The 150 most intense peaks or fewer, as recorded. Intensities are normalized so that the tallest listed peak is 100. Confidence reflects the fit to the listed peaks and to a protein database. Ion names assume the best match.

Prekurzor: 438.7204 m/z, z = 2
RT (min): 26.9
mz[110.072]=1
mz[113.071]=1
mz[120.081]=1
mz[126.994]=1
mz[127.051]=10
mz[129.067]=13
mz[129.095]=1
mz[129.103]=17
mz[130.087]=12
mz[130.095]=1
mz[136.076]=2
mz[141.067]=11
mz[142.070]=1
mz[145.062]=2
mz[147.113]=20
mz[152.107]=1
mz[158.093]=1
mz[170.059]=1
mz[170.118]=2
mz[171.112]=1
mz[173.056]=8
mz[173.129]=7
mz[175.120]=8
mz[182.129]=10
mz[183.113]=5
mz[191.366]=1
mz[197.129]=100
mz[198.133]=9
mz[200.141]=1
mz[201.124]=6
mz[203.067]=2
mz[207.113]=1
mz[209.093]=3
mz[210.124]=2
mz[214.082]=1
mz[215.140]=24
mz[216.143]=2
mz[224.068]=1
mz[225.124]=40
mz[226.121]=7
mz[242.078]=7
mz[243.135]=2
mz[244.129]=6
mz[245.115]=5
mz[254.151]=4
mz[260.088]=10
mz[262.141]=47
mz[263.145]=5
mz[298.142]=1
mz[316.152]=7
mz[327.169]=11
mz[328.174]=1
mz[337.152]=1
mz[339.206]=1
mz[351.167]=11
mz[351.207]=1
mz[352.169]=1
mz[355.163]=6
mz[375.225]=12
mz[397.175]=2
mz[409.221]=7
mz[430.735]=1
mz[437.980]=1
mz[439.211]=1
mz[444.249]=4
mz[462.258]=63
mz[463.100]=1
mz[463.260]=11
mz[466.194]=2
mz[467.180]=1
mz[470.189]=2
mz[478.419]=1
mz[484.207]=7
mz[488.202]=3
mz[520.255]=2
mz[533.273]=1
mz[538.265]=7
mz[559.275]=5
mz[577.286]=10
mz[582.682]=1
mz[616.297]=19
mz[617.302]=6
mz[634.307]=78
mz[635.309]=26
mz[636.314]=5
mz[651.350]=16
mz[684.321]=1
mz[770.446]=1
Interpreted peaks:
y1: 147.113
y2: 262.141
y3: 375.225
y4: 462.258
y5: 577.286
y6: 634.307
b2: 243.135
y1-H2O: 129.103
y1-NH3: 130.087
y2-H2O: 244.129
y2-NH3: 245.115
y4-H2O: 444.249
y5-H2O: 559.275
y6-H2O: 616.297
b2-H2O: 225.124
b4-H2O: 397.175
b5-H2O: 484.207
a2: 215.140
GN(deam)-CO internal: 145.062
LG internal: 171.112
GN(deam) internal: 173.056
SL-CO internal: 173.129
SL-H2O internal: 183.113
SL internal: 201.124
N(deam)S internal: 203.067
GN(deam)S-H2O internal: 242.078
GN(deam)S internal: 260.088
N(deam)SL-H2O internal: 298.142
N(deam)SL internal: 316.152
a2 13C: 216.143
y2 13C: 263.145
y4 13C: 463.260
y6-H2O 13C: 617.302
y6 13C: 635.309
y6 13C2: 636.314
Rank 1: ELGN(deam)SLDK
Match confidence: 0.99
Other possibilities: -
Modified residues: deamidation on N4; Chemical formula: C36H61N9O16; Theoretical neutral mass: 875.4236 Da; Share of listed intensity explained: 63%; From protein: U4/U6 small nuclear ribonucleoprotein Prp31 (PRPF31, Q8WWY3); Protein positions: 141-148; Neutral mass: 875.426 Da; Residues whose order the peaks leave open: E1-L2

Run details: The sample was obtained from Homo sapiens. The digestion used trypsin. Fragment ions were generated by HCD.